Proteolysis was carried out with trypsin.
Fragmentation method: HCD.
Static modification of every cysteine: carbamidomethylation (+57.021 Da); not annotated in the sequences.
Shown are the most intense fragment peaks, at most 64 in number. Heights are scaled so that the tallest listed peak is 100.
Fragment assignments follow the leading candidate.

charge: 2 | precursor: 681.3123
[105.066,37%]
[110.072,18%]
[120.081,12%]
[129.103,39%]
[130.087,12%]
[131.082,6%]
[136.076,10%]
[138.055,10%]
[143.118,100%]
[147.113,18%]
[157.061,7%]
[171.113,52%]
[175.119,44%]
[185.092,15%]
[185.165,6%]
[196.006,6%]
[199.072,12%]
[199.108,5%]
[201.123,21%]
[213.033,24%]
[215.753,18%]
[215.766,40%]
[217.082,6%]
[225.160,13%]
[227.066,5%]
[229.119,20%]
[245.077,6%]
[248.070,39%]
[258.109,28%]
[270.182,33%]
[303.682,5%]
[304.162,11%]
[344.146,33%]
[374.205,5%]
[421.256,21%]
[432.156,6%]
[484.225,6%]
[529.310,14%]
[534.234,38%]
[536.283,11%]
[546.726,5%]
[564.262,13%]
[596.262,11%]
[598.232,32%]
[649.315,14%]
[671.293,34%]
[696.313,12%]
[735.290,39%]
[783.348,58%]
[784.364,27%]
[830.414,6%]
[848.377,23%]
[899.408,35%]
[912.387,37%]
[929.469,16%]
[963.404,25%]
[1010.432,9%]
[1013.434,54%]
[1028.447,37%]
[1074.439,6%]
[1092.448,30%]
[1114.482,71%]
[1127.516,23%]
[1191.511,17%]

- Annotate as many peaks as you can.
  * 110.07 = imm H
* 129.10 = y1-H2O
* 130.09 = y1-NH3
* 143.12 = a2
* 147.11 = y1
* 171.11 = b2
* 270.18 = b3
* 344.15 = internal-VED
* 374.21 = y4-CH4SO
* 534.23 = y5-CH4SO
* 546.73 = y9 2+
* 564.26 = y10-CH4SO 2+
* 596.26 = y10 2+
* 598.23 = y5
* 649.32 = precursor-CH4SO 2+
* 671.29 = y6-CH4SO
* 735.29 = y6
* 848.38 = y7
* 899.41 = y8-CH4SO
* 963.40 = y8
* 1028.45 = y9-CH4SO
* 1074.44 = y9-H2O
* 1092.45 = y9
* 1127.52 = y10-CH4SO
* 1191.51 = y10

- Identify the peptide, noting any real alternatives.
  GIVEDIHCGSM[Oxidation]K 0.99
Apparently also in the isolation window: SCTTESCDFVR (2+, m/z 681.28): y1 175.12, b2 248.07, y3 421.26, y4 536.28, y5 696.31, y6 783.35, y7 912.39, y8 1013.43, y9 1114.48